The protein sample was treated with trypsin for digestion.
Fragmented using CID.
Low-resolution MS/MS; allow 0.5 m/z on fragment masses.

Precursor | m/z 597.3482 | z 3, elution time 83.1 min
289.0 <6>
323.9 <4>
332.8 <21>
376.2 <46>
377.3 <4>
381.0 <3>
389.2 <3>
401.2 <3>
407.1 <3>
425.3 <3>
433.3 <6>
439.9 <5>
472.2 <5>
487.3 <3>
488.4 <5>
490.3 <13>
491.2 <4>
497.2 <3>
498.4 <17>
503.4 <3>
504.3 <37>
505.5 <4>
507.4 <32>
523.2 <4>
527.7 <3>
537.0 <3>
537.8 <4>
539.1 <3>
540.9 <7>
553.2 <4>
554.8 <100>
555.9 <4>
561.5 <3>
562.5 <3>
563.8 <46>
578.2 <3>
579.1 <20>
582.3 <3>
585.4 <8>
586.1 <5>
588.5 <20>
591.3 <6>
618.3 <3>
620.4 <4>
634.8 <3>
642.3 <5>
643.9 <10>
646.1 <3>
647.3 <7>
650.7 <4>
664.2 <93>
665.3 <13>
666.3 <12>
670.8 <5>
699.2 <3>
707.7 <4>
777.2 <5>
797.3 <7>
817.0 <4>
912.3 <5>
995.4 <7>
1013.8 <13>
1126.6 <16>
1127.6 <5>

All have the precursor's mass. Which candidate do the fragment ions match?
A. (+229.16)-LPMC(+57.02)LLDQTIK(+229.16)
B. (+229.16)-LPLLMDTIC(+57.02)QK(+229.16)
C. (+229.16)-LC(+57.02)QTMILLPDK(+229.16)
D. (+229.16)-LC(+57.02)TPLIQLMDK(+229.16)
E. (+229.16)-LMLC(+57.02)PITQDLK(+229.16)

Best fit: B
Compare the matched b and y ions: 2 for A, 15 for B, 5 for C, 5 for D and 1 for E.

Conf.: 0.99
Ion assignments: {"332.8": "y3++", "376.2": "y1", "377.3": "y1 13C", "497.2": "y6++", "498.4": "b7-H2O++", "504.3": "y2", "505.5": "y2 13C", "507.4": "b7++", "553.2": "b3", "554.8": "b8-H2O++", "563.8": "b8++", "643.9": "b9++", "664.2": "y3", "665.3": "y3 13C", "777.2": "y4", "797.3": "b5", "912.3": "b6", "1126.6": "b8", "1127.6": "b8 13C"}